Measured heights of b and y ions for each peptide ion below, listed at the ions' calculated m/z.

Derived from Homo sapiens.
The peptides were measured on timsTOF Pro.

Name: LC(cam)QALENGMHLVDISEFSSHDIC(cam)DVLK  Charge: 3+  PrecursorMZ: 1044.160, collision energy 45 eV
274.122 (688) b2+
359.265 (365) y3+
374.207 (473) y6++
402.181 (312) b3+
473.218 (226) b4+
474.292 (323) y4+
500.250 (215) y8++
586.302 (516) b5+
768.854 (365) y13++
825.396 (559) y14++
882.909 (301) y15++
932.443 (280) y16++
999.493 (667) y8+
1022.977 (1000) b18++
1135.022 (398) b20++
1154.508 (570) b10+
1273.089 (860) y22++
1365.149 (376) y24++
1429.178 (237) y25++
1436.141 (215) b25++

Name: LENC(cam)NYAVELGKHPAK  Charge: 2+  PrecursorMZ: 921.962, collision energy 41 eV
357.177 (527) b3+
452.262 (378) y4+
631.250 (149) b5+
637.378 (365) y6+
865.351 (311) b7+
978.573 (1000) y9+

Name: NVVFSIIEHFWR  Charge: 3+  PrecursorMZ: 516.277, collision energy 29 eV
361.198 (1000) y2+
460.255 (671) b4+
508.267 (301) y3+
544.288 (411) y8++
547.287 (301) b5+
617.822 (753) y9++
645.326 (151) y4+
716.890 (986) y11++
774.368 (589) y5+
887.452 (644) y6+
1234.637 (644) y9+

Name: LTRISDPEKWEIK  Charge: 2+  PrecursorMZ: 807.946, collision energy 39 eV
371.240 (277) b3+
571.356 (675) b5+
686.383 (554) b6+
703.414 (145) y5+
912.479 (1000) b8+
929.509 (410) y7+
1244.652 (554) y10+

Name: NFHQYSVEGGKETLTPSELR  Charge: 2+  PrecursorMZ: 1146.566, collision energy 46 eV
288.203 (470) y2+
399.178 (120) b3+
504.278 (603) y4+
527.236 (337) b4+
601.330 (603) y5+
690.299 (590) b5+
702.378 (120) y6+
777.331 (687) b6+
815.462 (157) y7+
876.400 (385) b7+
916.510 (1000) y8+
1119.485 (639) b10+
1287.690 (133) y12+
1416.733 (434) y13+

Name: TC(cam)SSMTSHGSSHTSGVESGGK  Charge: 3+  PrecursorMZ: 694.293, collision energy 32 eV
262.086 (784) b2+
475.179 (473) b9++
477.230 (135) y5+
479.733 (771) y10++
633.320 (554) y7+
663.805 (838) y14++
681.264 (1000) b13++
720.352 (514) y8+
755.270 (541) b7+
757.845 (676) y16++
821.400 (716) y9+
823.365 (567) y17++
866.881 (567) y18++
910.397 (567) y19++
990.413 (554) y20++
1132.523 (284) y12+

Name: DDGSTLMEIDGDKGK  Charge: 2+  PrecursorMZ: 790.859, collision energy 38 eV
204.134 (504) y2+
231.061 (473) b2+
288.083 (405) b3+
332.229 (878) y3+
375.115 (481) b4+
447.256 (344) y4+
476.162 (282) b5+
504.278 (763) y5+
589.246 (282) b6+
619.305 (1000) y6+
720.287 (84) b7+
732.389 (740) y7+
849.329 (221) b8+
861.431 (542) y8+
962.414 (84) b9+
992.472 (649) y9+
1105.556 (84) y10+
1206.604 (206) y11+
1249.489 (176) b12+
1293.635 (244) y12+
1350.657 (351) y13+